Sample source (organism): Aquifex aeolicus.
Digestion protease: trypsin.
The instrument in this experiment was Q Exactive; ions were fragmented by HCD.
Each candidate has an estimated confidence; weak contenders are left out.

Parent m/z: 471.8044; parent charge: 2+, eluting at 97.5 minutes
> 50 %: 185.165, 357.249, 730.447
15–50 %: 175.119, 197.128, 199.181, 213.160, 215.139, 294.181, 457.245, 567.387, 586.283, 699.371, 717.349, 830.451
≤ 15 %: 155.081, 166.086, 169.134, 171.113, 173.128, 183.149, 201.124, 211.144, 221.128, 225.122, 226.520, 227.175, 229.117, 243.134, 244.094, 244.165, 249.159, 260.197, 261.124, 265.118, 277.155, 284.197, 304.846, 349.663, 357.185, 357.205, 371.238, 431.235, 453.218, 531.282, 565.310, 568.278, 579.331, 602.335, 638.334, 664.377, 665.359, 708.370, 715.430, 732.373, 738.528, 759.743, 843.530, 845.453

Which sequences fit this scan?
VLYPIPLK - 99%

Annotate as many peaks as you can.
260.197  y2
357.249  y3
567.387  y5
284.197  y5²⁺
730.447  y6
843.530  y7
213.160  b2
185.165  a2

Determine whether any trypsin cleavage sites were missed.
No, none.